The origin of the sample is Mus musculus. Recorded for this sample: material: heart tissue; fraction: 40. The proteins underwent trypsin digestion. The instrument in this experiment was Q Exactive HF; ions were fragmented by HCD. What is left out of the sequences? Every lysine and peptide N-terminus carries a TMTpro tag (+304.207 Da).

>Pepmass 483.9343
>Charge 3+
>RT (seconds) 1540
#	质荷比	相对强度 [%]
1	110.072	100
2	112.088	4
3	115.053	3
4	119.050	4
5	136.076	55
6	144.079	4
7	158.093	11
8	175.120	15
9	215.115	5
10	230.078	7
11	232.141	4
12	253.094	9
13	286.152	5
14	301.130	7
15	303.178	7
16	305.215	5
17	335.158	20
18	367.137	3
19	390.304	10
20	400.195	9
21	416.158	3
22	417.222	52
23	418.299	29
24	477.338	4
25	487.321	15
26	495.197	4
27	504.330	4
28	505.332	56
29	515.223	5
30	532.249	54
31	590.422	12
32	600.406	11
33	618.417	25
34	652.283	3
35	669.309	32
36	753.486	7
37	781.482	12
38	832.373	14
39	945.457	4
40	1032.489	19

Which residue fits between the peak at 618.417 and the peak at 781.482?
The interval measures 163.065 and matches tyrosine (Y), residue mass 163.063.

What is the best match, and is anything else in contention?
ISLYHDNAGR
Assignment confidence: 0.99

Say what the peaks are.
immonium H at 110.072, immonium R-17 at 112.088, immonium Y at 136.076, y1-17 at 158.093, y1 at 175.120, y2-17 at 215.115, int DN at 230.078, y2 at 232.141, int HD at 253.094, y3-17 at 286.152, int YH at 301.130, y3 at 303.178, cleaved tag at 305.215, y6(2+) at 335.158, int HDN at 367.137, a1 at 390.304, y4-17 at 400.195, int YHD at 416.158, y4 at 417.222, b1 at 418.299, a2 at 477.338, b2-18 at 487.321, b2 at 505.332, y5-17 at 515.223, y5 at 532.249, a3 at 590.422, b3-18 at 600.406, b3 at 618.417, y6-17 at 652.283, y6 at 669.309, a4 at 753.486, b4 at 781.482, y7 at 832.373, y8 at 945.457, y9 at 1032.489

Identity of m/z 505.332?
m/z 505.332 is b2: the first 2 residues (IS), charge 1+.

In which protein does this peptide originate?
Myotilin (Myot, Q9JIF9), residues 394 to 403.

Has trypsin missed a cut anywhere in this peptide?
None present.